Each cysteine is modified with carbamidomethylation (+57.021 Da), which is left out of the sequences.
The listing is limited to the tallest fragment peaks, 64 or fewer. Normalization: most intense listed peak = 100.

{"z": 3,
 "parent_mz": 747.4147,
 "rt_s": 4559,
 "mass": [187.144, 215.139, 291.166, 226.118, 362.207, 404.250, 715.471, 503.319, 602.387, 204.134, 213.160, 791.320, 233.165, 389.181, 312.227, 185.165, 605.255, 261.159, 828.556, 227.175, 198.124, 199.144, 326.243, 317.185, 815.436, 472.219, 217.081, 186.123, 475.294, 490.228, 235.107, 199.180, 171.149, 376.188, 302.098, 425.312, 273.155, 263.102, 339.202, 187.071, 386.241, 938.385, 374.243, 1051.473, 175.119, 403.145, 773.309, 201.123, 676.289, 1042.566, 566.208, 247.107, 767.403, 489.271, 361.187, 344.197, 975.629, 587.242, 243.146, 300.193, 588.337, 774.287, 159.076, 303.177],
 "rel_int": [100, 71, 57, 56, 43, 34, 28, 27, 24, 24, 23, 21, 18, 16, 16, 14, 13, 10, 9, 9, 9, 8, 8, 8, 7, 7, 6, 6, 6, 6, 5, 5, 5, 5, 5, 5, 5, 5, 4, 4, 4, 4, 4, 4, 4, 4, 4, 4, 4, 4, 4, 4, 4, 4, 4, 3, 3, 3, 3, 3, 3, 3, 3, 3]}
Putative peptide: TLFLPQYTDADFILVVLSGK
Estimated confidence: 50%
Also possible: TIFLPQYTDADFILVVLSGK (50%)
Leucine and isoleucine cannot be told apart here.
Precursor neutral mass: 2239.222 Da
What each peak is under the best match: 204.134 y2; 291.166 y3; 404.250 y4; 503.319 y5; 602.387 y6; 715.471 y7; 828.556 y8; 975.629 y9; 215.139 b2; 362.207 b3; 475.294 b4; 186.123 y2-H2O; 273.155 y3-H2O; 386.241 y4-H2O; 344.197 b3-H2O; 187.144 a2; 159.076 DA-CO internal; 171.149 VV-CO internal; 185.165 LV-CO internal; 187.071 DA internal; 198.124 PQ-CO internal; 199.144 VV internal; 199.180 IL-CO internal; 201.123 LS internal; 213.160 LV internal; 217.081 TD internal; 226.118 PQ internal; 227.175 IL internal; 233.165 LF-CO internal; 235.107 DF-CO internal; 261.159 LF internal; 263.102 DF internal; 300.193 VLS internal; 302.098 DAD internal; 312.227 LVV internal; 326.243 ILV internal; 339.202 LPQ internal; 374.243 LFL internal; 376.188 DFI internal; 389.181 PQY internal; 403.145 TDAD internal; 425.312 ILVV internal; 489.271 DFIL internal; 490.228 PQYT internal; 605.255 PQYTD internal; 676.289 PQYTDA internal

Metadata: Protease used: trypsin. The fragments were produced by HCD.